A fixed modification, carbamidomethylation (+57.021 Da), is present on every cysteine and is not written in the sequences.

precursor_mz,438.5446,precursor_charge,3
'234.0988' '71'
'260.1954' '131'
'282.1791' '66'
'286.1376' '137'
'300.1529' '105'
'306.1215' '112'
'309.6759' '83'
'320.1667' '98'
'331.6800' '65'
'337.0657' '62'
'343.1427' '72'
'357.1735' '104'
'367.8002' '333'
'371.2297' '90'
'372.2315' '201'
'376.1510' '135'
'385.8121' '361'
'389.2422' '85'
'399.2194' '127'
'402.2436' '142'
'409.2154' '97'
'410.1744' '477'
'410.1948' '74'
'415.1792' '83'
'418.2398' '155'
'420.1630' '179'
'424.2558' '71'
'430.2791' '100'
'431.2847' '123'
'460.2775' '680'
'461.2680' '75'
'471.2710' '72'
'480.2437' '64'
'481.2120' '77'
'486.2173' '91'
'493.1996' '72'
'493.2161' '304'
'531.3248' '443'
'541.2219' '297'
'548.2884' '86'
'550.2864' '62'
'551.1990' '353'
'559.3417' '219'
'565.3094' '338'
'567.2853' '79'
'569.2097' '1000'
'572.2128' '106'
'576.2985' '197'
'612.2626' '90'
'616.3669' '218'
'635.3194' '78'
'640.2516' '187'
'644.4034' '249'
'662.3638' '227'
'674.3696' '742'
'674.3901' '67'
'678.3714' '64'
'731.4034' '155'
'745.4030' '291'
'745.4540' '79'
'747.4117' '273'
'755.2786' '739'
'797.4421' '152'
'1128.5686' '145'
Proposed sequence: HGEGGMADVAELK [99%]
Monoisotopic mass: 1312.6082 Da | Precursor error: +2.9 ppm | Intensity explained: 43% | Cleavages seen: 6 of 12 | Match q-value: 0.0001 | From protein: Adenosine 5'-monophosphoramidase (CCNA_02555, A0A0H3CAT7) | Precursor neutral mass: 1312.612 Da | Order not shown by the fragments: H1-M6, L12-K13
Peak labels: 260.20 = y2, 286.14 = int(ADV), 300.15 = int(VAE), 306.12 = b3-18, 357.17 = int(ADVA), 371.23 = y3-18, 389.24 = y3, 415.18 = int(DVAE), 420.16 = b5-18, 460.28 = y4, 551.20 = b6-18, 559.34 = y5, 569.21 = b6, 640.25 = b7, 674.37 = y6, 745.40 = y7, 755.28 = b8

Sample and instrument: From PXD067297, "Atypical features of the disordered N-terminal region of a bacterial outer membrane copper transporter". The biological material was derived from Caulobacter vibrioides NA1000. Recorded for this sample: strain: NA1000; medium: PYE. The protein sample was treated with trypsin for digestion. Instrument | timsTOF Pro.